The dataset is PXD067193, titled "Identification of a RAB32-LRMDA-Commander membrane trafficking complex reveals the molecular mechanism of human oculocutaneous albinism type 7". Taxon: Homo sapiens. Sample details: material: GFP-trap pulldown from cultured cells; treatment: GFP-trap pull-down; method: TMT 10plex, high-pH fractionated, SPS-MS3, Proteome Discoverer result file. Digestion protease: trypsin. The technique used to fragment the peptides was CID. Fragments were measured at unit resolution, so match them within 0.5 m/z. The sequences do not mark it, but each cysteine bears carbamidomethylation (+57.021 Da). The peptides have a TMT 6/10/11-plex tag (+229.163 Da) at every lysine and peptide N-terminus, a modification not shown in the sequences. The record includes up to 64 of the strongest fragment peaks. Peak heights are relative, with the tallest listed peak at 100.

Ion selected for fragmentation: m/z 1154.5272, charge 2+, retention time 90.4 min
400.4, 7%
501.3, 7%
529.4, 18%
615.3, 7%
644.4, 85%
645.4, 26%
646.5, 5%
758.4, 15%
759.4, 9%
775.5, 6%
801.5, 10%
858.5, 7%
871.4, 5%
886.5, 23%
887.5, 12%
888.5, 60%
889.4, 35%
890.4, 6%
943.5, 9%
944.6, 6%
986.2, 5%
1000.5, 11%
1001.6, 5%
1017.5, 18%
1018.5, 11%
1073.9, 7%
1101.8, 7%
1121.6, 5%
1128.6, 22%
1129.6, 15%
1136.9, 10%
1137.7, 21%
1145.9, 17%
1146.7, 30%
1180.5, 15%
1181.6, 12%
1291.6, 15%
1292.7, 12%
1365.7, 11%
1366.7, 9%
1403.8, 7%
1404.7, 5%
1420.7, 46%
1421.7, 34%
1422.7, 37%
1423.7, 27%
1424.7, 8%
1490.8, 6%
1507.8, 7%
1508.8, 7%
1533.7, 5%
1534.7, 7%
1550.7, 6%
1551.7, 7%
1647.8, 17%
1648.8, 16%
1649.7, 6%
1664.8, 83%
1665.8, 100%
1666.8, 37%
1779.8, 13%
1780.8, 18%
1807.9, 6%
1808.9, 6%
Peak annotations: 615.3 is y4, 801.5 is y5 +W, 888.5 is y6 +S, 1017.5 is y7 +E, 1180.5 is y8 +Y, 1365.7 is y10 +GQ, 1422.7 is y11 +G, 1550.7 is y12 +Q, 1664.8 is y13 +N, 1779.8 is y14 +D, 400.4 is b2 +GL, 529.4 is b3 +E, 644.4 is b4 +D, 758.4 is b5 +N, 886.5 is b6 +Q, 943.5 is b7 +G, 1000.5 is b8 +G, 1128.6 is b9 +Q, 1291.6 is b10 +Y, 1420.7 is b11 +E, 1507.8 is b12 +S, 1807.9 is b14 +WN, 871.4 is y6-NH3, 1533.7 is y12-NH3, 1647.8 is y13-NH3, 1403.8 is b11-NH3, 1490.8 is b12-NH3, 858.5 is a6, 1665.8 is a13, 645.4 is b4 M+1, 759.4 is b5 M+1, 887.5 is b6 M+1, 889.4 is y6 M+1, 944.6 is b7 M+1, 1001.6 is b8 M+1, 1018.5 is y7 M+1, 1129.6 is b9 M+1, 1181.6 is y8 M+1, 1292.7 is b10 M+1, 1366.7 is y10 M+1, 1421.7 is b11 M+1, 1423.7 is y11 M+1, 1508.8 is b12 M+1, 1551.7 is y12 M+1, 1648.8 is y13-NH3 M+1, 1808.9 is b14 M+1
Rank 1: GLEDNQGGQYESWNYYR
Confidence in the match: almost certain
Mods: only the fixed ones
Chemical formula: C99[13C]4H143N26[15N]O34
Monoisotopic mass: 2307.0395 Da
Matched intensity: 82%
Protein match: DnaJ homolog subfamily C member 10 (DNAJC10, Q8IXB1)
Location: 103-119
Protein's organism: Homo sapiens
Neutral mass: 2307.040 Da